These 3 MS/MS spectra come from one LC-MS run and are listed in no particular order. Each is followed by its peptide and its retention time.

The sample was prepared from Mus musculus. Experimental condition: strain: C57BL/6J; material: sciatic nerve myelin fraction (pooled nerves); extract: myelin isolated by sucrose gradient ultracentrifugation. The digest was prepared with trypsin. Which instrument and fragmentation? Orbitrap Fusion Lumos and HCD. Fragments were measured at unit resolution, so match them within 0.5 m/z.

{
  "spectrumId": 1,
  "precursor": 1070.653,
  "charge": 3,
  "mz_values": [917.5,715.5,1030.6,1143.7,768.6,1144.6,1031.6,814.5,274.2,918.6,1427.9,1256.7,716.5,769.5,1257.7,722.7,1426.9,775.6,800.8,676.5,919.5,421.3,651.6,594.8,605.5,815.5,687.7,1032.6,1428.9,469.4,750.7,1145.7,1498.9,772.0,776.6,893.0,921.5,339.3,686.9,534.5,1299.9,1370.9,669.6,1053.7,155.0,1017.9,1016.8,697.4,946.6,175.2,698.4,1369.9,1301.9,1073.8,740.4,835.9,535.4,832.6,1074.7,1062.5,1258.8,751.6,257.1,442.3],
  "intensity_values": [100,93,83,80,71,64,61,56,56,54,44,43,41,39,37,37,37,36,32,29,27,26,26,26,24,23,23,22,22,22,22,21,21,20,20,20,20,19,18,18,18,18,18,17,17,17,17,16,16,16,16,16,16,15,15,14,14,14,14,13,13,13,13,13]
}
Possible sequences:
1. AGKLVSLVPPLLLAAVGLAGLLLLCVPTQDVR	99%
Peak annotations: y1 175.2 | y2 274.2 | y6 715.5 | y7 814.5 | y8 917.5 | y9 1030.6 | y10 1143.7 | y11 1256.7 | y12 1369.9 | y13 1426.9 | b3 257.1 | b5 469.4 | b7 669.6 | b8 768.6 | b13 1301.9 | b13 2+ 651.6 | b14 2+ 686.9 | b15 2+ 722.7 | b16 2+ 772.0 | b17 2+ 800.8 | b19 2+ 893.0 | b20 2+ 921.5 | y6-H2O 697.4 | y6 iso1 716.5 | b8 iso1 769.5 | y7 iso1 815.5 | y8 iso1 918.6 | y9 iso1 1031.6 | y10 iso1 1144.6 | y11 iso1 1257.7
RT (min): 45.1

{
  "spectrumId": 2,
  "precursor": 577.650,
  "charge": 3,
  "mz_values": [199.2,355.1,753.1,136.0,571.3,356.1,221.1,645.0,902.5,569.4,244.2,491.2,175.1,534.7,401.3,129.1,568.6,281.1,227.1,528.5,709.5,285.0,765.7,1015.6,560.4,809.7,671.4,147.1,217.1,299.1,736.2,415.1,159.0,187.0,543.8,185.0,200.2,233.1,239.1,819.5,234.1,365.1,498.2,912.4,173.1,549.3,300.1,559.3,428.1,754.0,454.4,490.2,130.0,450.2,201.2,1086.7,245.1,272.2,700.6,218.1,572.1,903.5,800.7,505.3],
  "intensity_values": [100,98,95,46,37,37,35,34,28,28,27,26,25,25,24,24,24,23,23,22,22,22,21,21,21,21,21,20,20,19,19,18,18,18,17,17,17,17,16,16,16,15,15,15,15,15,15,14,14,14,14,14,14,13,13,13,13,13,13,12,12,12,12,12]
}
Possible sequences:
1. LISETTAICKPEQVAK	99%
Peak annotations: y1 147.1 | y6 671.4 | y8 902.5 | y9 1015.6 | y10 1086.7 | y10 2+ 543.8 | y12 2+ 645.0 | y13 2+ 709.5 | y14 2+ 753.1 | y15 2+ 809.7 | b2 227.1 | y1-H2O 129.1 | a2 199.2 | y8 iso1 903.5
RT (min): 25.2

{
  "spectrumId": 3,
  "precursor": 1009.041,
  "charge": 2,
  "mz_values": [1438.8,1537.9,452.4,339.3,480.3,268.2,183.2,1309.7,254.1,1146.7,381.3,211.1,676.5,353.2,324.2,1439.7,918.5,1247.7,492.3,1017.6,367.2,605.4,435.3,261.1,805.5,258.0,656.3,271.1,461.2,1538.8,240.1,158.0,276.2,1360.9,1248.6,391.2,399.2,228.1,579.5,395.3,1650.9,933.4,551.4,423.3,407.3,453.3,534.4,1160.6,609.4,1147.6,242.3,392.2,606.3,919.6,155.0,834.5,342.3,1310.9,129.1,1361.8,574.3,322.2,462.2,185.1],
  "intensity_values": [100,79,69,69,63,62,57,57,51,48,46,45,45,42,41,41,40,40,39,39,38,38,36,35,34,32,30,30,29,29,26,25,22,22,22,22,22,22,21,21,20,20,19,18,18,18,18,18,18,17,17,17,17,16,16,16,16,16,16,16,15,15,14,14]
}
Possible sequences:
1. VGPLLVEYEVLEALTDEK	99%
Peak annotations: y2 276.2 | y3 391.2 | y4 492.3 | y5 605.4 | y6 676.5 | y7 805.5 | y8 918.5 | y9 1017.6 | y10 1146.7 | y11 1309.7 | y12 1438.8 | y13 1537.9 | y14 1650.9 | b3 254.1 | b4 367.2 | b5 480.3 | b6 579.5 | a4 339.3 | a5 452.4 | a6 551.4 | a2 or y1-H2O 129.1 | y5 iso1 606.3 | y8 iso1 919.6 | y10 iso1 1147.6 | y11 iso1 1310.9 | y12 iso1 1439.7 | y13 iso1 1538.8
RT (min): 43.8